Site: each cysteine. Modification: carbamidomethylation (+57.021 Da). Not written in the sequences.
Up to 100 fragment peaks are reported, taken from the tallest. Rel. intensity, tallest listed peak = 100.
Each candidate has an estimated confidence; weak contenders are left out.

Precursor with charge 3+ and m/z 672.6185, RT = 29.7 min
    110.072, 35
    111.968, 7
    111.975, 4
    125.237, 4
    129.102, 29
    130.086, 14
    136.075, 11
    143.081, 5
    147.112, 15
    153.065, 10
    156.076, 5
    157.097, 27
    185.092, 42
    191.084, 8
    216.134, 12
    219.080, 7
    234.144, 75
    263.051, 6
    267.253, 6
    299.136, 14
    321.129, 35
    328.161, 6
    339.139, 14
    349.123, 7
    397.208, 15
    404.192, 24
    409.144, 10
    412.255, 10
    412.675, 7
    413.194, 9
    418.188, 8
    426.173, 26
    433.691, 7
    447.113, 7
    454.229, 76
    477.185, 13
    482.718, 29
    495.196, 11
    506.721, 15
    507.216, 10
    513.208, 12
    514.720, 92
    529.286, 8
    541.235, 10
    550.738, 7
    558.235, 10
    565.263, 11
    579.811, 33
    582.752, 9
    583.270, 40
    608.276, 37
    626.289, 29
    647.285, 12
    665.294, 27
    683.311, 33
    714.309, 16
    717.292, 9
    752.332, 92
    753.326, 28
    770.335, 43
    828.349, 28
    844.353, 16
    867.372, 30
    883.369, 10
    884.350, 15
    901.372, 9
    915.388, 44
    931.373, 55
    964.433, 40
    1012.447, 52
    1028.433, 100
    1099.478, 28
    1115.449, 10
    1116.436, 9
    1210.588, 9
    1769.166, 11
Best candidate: SNHSSLGSMSPSNM(ox)EGYSK
Probability: 55%
Could also be: SNHSSLGSM(ox)SPSNMEGYSK (45%)
From protein: Coxsackievirus and adenovirus receptor (CXADR, P78310); Residues: 297-315
Ions assigned (best match):
* 1028.433 = y9
* 514.720 = y9^2+
* 752.332 = y14^2+
* 454.229 = y4
* 234.144 = y2
* 931.373 = y8
* 770.335 = b8
* 185.092 = internal SP
* 583.270 = y5
* 964.433 = y9-CH4SO
* 608.276 = b6-H2O
* 110.072 = imm(H)
* 321.129 = b3-H2O
* 683.311 = b7
* 129.102 = y1-H2O
* 482.718 = y9-CH4SO^2+
* 626.289 = b6
* 665.294 = b7-H2O
* 157.097 = internal SP-CO
* 426.173 = b4
* 844.353 = y7
* 147.112 = y1
* 884.350 = b9-NH3
* 397.208 = y3
* 339.139 = b3
* 130.086 = y1-NH3
* 299.136 = internal PSN
* 513.208 = b5
* 216.134 = y2-H2O
* 136.075 = imm(Y)
* 495.196 = b5-H2O
* 565.263 = y5-H2O
* 883.369 = b9-H2O
* 558.235 = y10^2+
* 1115.449 = y10
* 409.144 = b4-NH3
* 901.372 = b9
* 717.292 = b14^2+
* 191.084 = internal SM-CO
* 219.080 = internal SM

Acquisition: The sample was taken from Homo sapiens. Fragmentation by HCD.